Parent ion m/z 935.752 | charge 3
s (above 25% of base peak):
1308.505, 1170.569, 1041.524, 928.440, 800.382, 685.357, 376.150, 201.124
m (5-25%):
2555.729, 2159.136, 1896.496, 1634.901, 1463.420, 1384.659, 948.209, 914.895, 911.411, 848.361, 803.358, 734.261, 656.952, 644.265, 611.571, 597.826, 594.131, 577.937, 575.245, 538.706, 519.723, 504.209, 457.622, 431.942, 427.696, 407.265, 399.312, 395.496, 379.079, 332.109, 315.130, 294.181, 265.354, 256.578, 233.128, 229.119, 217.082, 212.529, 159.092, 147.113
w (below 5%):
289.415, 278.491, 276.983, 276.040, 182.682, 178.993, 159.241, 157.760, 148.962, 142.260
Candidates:
* DLPYDQASWESEDVEIQDYDLFK 99%
Modifications: none | Chemical formula: C126H177N27O46 | Explained intensity: 70% | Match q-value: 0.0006 | Protein match: Chromodomain-helicase-DNA-binding protein 4 (Chd4, Q6PDQ2) | Observed mass: 2804.234 Da | Order not fixed by the main ion series: D1-L2, P3-A7, S8-E12, D13-V14, Y19-D20
Interpreted peaks: 1170.569 y9 | 928.440 y7 | 1041.524 y8 | 201.124 a2 | 800.382 y6 | 376.150 internal PYD | 685.357 y5 | 294.181 y2 | 803.358 b7 | 229.119 b2 | 332.109 internal SED | 159.092 imm(W) | 575.245 internal PYDQA | 407.265 y3 | 911.411 y7-NH3 | 315.130 internal DQA | 1384.659 y11 | 504.209 internal PYDQ | 147.113 y1 | 217.082 internal ES

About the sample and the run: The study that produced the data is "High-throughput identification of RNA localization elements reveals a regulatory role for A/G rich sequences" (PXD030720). Sample origin: Mus musculus. Conditions of this sample: material: RNA pull-down eluate from differentiated neuronal cell lysate; extract: desthiobiotinylated RNA affinity purification. The peptides come from proteins digested with trypsin. Instrument = Q Exactive HF. Where isotope peaks gave a fragment's charge, it was converted to its singly charged m/z.